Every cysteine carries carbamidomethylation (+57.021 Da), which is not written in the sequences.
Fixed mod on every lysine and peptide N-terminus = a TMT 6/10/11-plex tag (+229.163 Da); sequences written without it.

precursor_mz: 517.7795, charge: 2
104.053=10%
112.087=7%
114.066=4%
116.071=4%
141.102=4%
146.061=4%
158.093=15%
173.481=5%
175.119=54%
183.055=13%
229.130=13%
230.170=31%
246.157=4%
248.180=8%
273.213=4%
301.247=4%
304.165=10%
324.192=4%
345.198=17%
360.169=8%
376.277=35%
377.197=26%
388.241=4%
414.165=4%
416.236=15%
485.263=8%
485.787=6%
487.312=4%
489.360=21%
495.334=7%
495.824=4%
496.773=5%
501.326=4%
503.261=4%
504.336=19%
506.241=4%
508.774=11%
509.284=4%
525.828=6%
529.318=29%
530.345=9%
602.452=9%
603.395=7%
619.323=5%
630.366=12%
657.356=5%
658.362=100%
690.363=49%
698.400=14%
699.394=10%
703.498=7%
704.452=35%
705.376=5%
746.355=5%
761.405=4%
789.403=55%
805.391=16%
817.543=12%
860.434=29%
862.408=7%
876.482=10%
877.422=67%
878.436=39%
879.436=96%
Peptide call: DALEMAR, probability 99%
Modified residues: only the fixed ones
Formula: C40[13C]4H76N11[15N]O14S
Theoretical neutral mass: 1033.5429 Da
Precursor error: +1.5 ppm
Share of listed intensity explained: 48%
From protein: Intraflagellar transport protein 144 (IFT144, A9XPA7)
Residues: 1121-1127
Observed mass: 1033.544 Da
Residues the ladder does not order: none
Interpreted peaks:
104.053=10% [M immonium]
112.087=7% [R-NH3 immonium]
114.066=4% [?]
116.071=4% [?]
141.102=4% [?]
146.061=4% [?]
158.093=15% [y1-NH3]
173.481=5% [?]
175.119=54% [y1]
183.055=13% [?]
229.130=13% [y2-NH3]
230.170=31% [tag ion]
246.157=4% [y2]
248.180=8% [?]
273.213=4% [?]
301.247=4% [?]
304.165=10% [?]
324.192=4% [?]
345.198=17% [b1]
360.169=8% [y3-NH3]
376.277=35% [?]
377.197=26% [y3]
388.241=4% [a2]
414.165=4% [?]
416.236=15% [b2]
485.263=8% [?]
485.787=6% [?]
487.312=4% [?]
489.360=21% [?]
495.334=7% [?]
495.824=4% [?]
496.773=5% [?]
501.326=4% [a3]
503.261=4% [?]
504.336=19% [?]
506.241=4% [y4]
508.774=11% [precursor-H2O²⁺]
509.284=4% [?]
525.828=6% [?]
529.318=29% [b3]
530.345=9% [?]
602.452=9% [?]
603.395=7% [?]
619.323=5% [y5]
630.366=12% [a4]
657.356=5% [?]
658.362=100% [b4]
690.363=49% [y6]
698.400=14% [?]
699.394=10% [?]
703.498=7% [?]
704.452=35% [?]
705.376=5% [?]
746.355=5% [?]
761.405=4% [a5]
789.403=55% [b5]
805.391=16% [?]
817.543=12% [?]
860.434=29% [b6]
862.408=7% [?]
876.482=10% [?]
877.422=67% [?]
878.436=39% [?]
879.436=96% [?]

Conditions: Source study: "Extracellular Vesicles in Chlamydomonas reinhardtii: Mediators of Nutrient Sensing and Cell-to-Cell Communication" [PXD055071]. Sampled organism(s): Chlamydomonas reinhardtii. Experimental condition: material: extracellular vesicles from culture medium. Digestion: trypsin. The fragmentation method was HCD, and the measurements were made on Orbitrap Fusion.